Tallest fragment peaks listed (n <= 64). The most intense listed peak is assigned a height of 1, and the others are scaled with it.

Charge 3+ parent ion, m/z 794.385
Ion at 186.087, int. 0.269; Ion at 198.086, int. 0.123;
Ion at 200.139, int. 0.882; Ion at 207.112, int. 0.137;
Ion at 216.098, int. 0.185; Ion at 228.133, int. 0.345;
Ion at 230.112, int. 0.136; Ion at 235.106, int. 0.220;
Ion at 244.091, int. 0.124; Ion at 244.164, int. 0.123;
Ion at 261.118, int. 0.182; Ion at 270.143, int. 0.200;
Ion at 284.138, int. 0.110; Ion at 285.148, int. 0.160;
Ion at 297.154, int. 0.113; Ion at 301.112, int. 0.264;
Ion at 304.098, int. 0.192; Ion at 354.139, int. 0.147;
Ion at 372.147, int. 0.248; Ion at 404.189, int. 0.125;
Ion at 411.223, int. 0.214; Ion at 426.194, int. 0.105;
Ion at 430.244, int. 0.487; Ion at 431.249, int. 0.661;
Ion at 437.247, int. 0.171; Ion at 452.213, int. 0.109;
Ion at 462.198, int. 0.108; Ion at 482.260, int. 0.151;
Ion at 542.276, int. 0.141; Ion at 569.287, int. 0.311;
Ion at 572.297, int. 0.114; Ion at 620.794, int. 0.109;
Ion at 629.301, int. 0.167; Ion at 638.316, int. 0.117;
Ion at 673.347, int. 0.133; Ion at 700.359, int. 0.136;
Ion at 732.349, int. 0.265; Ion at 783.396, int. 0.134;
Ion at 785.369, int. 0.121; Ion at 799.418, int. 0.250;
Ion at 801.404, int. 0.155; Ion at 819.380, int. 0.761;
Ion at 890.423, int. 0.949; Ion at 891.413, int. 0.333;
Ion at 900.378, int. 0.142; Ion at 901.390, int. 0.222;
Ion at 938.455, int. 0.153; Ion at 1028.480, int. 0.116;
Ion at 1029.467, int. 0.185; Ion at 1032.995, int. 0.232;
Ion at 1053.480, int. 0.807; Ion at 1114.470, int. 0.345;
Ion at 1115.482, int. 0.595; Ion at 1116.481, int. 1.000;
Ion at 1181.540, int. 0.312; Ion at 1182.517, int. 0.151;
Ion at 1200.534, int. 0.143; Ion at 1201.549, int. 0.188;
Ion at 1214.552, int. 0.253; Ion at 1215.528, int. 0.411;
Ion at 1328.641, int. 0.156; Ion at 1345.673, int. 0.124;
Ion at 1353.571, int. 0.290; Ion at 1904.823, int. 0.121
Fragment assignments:
y3 411.223
y4 482.260
y5 569.287
y5 2+ 285.148
y6 732.349
y7 819.380
y8 890.423
y9 1053.480
y11 1181.540
y13 1353.571
b2 228.133
b6 700.359
b7 799.418
b12 2+ 629.301
b13 1328.641
b12-NH3 2+ 620.794
a2 200.139
internal QGD 301.112
Top hit: NINKTEVTQGDGAYASYSAYTK
Confidence: 90%
Elemental formula: C103H157N27O38 | Calculated mass: 2380.1183 Da | Share of listed intensity explained: 40% | Backbone bonds with an ion: 13 of 21 | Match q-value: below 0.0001 | Neutral mass: 2380.133 Da | Stretches of unproven order: N1-I2, N3-E6, T8-Q9, G10-D11, Y20-K22
Probable co-eluting peptide: ADGQVSQSEMDYVR, charge 2, m/z 792.85; its peaks: b3 244.091, b4 372.147, y3 437.247, y9 1114.470

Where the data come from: Biological source: Maribacter sp. MAR_2009_72. Conditions of this sample: strain: MAR_2009_72 (DSM 29384); material: cells; medium: HaHa_100V with 0.3 g/L casamino acids; treatment: galactose; dose: 2 g/L; time: harvest at OD600 0.25. The peptides result from digestion with trypsin. The instrument in this experiment was Q Exactive HF; ions were fragmented by HCD.